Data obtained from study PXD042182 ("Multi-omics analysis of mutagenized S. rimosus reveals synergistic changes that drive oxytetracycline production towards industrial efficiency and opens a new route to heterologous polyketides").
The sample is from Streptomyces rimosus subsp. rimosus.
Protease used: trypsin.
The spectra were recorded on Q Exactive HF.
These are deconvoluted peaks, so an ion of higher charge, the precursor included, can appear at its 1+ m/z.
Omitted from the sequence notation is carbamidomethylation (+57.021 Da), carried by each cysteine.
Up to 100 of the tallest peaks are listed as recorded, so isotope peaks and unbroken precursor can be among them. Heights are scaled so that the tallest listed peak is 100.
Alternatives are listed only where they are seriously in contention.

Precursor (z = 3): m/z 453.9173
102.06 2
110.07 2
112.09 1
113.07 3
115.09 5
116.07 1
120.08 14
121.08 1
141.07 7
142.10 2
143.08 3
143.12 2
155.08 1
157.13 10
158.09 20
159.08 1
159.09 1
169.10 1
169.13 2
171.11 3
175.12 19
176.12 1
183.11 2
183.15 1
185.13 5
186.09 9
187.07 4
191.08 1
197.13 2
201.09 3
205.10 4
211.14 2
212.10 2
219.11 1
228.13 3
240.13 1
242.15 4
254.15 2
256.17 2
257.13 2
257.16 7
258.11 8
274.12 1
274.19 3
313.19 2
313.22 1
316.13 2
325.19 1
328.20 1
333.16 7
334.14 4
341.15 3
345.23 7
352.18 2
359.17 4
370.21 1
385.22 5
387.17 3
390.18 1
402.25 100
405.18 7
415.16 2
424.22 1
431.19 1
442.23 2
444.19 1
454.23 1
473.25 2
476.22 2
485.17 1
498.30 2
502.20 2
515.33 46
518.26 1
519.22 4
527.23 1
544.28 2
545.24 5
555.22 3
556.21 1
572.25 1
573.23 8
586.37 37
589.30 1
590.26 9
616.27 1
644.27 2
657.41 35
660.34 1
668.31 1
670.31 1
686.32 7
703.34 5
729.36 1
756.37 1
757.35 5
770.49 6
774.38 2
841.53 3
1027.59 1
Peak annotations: 175.12 (y1+ +R), 274.19 (y2+ +V), 345.23 (y3+ +A), 402.25 (y4+ +G), 515.33 (y5+ +L), 586.37 (y6+ +A), 657.41 (y7+ +A), 770.49 (y8+ +L), 841.53 (y9+ +A), 1027.59 (y11+ +GE), 186.09 (b2+ +NA), 333.16 (b3+ +F), 390.18 (b4+ +G), 519.22 (b5+ +E), 590.26 (b6+ +A), 703.34 (b7+ +L), 774.38 (b8+ +A), 257.16 (y2-NH3+), 328.20 (y3-NH3+), 385.22 (y4-NH3+), 498.30 (y5-NH3+), 316.13 (b3-NH3+), 502.20 (b5-NH3+), 572.25 (b6-H2O+), 573.23 (b6-NH3+), 686.32 (b7-NH3+), 756.37 (b8-H2O+), 757.35 (b8-NH3+), 158.09 (a2+), 115.09 (internal AA-CO), 143.08 (internal AA), 143.12 (internal LG-CO), 157.13 (internal AL-CO), 159.08 (internal GE-CO), 171.11 (internal LG), 185.13 (internal AL), 187.07 (internal GE), 201.09 (internal EA), 205.10 (internal FG), 219.11 (internal AF), 228.13 (internal GAV), 242.15 (internal ALG), 256.17 (internal ALA), 258.11 (internal GEA), 313.19 (internal AALG), 334.14 (internal FGE), 405.18 (internal AFGE), 102.06 (immonium E), 112.09 (immonium R-NH3), 120.08 (immonium F), 121.08 (immonium F isotope), 159.09 (a2+ isotope), 176.12 (y1+ isotope)
Proposed peptide: NAFGEALAALGAVR, very strong
Modifications: none; Monoisotopic mass: 1358.7306 Da; Explained intensity: 84%; Bonds covered: 12 of 13; Source protein: Transketolase 2 (tktB, A0ABY3YVY9); Location: 319-332; Taxon: Streptomyces rimosus; Observed mass: 1358.730 Da; Stretches of unproven order: N1-A2